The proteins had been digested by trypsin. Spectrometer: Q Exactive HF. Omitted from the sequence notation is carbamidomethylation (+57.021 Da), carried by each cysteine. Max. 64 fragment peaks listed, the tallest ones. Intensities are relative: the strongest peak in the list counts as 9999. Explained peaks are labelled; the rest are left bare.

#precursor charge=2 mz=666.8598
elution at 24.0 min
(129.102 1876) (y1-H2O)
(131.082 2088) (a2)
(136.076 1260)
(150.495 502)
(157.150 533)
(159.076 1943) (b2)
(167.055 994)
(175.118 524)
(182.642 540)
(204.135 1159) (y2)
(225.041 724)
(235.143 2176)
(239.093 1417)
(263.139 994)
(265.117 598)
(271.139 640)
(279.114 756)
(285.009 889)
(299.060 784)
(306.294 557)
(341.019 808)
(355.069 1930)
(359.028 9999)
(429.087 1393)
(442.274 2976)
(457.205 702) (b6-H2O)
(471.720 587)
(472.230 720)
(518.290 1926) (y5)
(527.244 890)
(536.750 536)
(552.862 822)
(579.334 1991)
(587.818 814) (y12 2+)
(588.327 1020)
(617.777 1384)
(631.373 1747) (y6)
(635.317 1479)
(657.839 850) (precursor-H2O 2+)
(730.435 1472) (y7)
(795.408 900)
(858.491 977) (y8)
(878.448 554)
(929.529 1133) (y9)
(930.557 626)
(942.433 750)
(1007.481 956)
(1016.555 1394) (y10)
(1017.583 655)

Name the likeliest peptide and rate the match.
SAGTSAQVLGKEGK (prob. 99%)

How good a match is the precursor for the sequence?
A theoretical m/z of 666.8595 puts the error at +0.4 ppm.

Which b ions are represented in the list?
b2.

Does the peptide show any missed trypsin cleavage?
1 (after K11).